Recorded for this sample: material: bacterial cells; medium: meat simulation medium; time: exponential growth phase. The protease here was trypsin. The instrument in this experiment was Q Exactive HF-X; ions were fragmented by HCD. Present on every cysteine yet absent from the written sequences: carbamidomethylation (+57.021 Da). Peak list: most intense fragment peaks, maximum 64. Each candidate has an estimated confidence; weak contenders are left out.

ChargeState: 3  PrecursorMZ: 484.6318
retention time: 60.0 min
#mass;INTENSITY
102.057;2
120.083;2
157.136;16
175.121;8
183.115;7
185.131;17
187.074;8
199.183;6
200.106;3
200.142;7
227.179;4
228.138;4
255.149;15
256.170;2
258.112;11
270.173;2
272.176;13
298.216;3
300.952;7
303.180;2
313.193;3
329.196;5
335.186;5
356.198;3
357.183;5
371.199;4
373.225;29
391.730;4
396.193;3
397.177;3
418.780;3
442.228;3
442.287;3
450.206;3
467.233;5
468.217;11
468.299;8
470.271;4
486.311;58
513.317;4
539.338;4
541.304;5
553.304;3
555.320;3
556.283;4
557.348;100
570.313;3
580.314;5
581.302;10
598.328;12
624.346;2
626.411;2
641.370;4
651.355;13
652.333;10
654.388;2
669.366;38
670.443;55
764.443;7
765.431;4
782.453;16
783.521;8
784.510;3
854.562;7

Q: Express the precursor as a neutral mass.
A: 1450.874 Da, i.e. (m/z − 1.00728) × 3.

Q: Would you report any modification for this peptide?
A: No modifications to list.

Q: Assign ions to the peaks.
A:
102.057,E immonium
157.136,AI-28 internal
175.121,y1
185.131,AI internal
187.074,GE internal
199.183,IL-28 internal
200.142,a2
227.179,IL internal
228.138,b2
255.149,y2-17
256.170,AIA internal
258.112,GEA internal
270.173,y5-18(2+)
272.176,y2
298.216,IAI internal
356.198,y3-17
357.183,VGEA internal
371.199,GEAI internal
373.225,y3
396.193,b4-18
397.177,b4-17
418.780,y8-18(2+)
467.233,b5-18
468.217,b5-17
468.299,y4-18
486.311,y4
539.338,y5-18
557.348,y5
580.314,b6-18
581.302,b6-17
598.328,b6
641.370,a7
651.355,b7-18
652.333,b7-17
669.366,b7
764.443,b8-18
765.431,b8-17
782.453,b8
783.521,y7
854.562,y8

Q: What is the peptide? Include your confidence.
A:
1. QVGEAIAILALTPR 0.99

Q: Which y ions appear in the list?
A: y1, y2, y3, y4, y5, y7 and y8.